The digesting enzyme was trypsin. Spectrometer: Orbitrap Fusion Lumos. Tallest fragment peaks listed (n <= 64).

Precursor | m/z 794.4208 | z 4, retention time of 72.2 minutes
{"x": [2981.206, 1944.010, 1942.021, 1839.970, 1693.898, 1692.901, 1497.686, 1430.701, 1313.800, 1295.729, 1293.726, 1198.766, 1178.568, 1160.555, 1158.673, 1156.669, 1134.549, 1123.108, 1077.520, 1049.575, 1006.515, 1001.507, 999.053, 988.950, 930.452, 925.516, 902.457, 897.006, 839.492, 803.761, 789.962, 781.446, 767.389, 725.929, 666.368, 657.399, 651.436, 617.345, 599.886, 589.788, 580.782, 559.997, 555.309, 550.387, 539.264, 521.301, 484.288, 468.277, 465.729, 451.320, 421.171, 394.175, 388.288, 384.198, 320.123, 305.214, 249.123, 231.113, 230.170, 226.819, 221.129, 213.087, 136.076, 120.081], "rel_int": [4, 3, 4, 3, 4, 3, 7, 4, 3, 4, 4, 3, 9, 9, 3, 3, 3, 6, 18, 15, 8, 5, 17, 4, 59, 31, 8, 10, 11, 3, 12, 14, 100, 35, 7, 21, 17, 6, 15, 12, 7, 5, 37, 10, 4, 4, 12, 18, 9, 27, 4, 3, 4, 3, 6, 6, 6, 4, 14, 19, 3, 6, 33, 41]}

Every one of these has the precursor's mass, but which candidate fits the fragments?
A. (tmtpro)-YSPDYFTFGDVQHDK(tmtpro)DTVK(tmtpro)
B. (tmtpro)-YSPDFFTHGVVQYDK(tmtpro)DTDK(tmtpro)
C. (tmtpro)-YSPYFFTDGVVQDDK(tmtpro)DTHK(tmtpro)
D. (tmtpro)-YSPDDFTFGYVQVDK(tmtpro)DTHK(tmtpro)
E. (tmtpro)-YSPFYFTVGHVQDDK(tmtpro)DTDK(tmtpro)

(tmtpro)-YSPDYFTFGDVQHDK(tmtpro)DTVK(tmtpro), labeled A.

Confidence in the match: near certain, 99%
Fragment matches: 120.08 is imm. F, 136.08 is imm. Y, 213.09 is internal-PD, 221.13 is internal-FT-CO, 231.11 is internal-FT-H2O, 249.12 is internal-FT, 305.21 is tag ion, 320.12 is internal-FGD, 421.17 is internal-TFGD, 451.32 is y1, 468.28 is b1, 484.29 is y7+++, 550.39 is y2, 555.31 is b2, 560.00 is y9+++, 599.89 is y5++, 617.35 is y11+++, 651.44 is y3, 657.40 is y6++, 666.37 is y12+++, 725.93 is y7++, 767.39 is b4, 781.45 is y8-NH3++, 789.96 is y8++, 839.49 is y9++, 897.01 is y10++, 902.46 is a5, 925.52 is y11++, 930.45 is b5, 988.95 is b14++, 999.05 is y12++, 1049.58 is y13++, 1077.52 is b6, 1123.11 is y14++, 1160.56 is b7-H2O, 1178.57 is b7, 1198.77 is y5, 1313.80 is y6, 1497.69 is b10